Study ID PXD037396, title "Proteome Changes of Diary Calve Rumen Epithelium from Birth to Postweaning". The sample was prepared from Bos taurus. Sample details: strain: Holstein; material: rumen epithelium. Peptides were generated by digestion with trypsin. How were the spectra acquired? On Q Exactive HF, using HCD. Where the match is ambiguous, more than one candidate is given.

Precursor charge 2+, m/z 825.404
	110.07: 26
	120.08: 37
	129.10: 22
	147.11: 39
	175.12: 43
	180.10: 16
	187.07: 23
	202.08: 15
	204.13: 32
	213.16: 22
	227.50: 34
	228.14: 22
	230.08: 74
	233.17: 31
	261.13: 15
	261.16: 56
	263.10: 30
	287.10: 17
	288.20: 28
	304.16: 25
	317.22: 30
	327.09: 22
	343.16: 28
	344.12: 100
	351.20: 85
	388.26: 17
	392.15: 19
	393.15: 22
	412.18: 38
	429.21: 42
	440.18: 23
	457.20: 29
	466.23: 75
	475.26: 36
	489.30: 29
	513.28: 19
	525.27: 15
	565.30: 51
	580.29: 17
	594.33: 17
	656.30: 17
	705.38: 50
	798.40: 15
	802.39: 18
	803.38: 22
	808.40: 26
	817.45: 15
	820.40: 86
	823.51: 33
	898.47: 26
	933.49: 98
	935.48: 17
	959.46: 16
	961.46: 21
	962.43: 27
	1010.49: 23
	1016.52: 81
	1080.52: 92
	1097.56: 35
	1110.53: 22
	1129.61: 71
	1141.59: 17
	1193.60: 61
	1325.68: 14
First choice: NDGGLLM[+15.9949]IDSETAGIK
Estimated probability: 0.99
Runners-up: n/a
Modified residues: oxidation on M7
Protein match: Desmoglein 3 (DSG3, E1BM91)
Species: Bos taurus
Precursor neutral mass: 1648.793 Da
Residues whose order the peaks leave open: N1-D2, S10-E11, G14-I15
Annotation: b4+ 344.12, y9+ 933.49, y10+ 1080.52, y8+ 820.40, y10-CH4SO+ 1016.52, b2+ 230.08, y11-CH4SO+ 1129.61, y11+ 1193.60, y7+ 705.38, a5+ 429.21, y1+ 147.11, y3+ 317.22, b5+ 457.20, y5+ 489.30, int. DGGL 343.16, b5-NH3+ 440.18, y8-NH3+ 803.38, b4-NH3+ 327.09, y1-H2O+ 129.10, y8-H2O+ 802.39, y4+ 388.26, b3+ 287.10, a2+ 202.08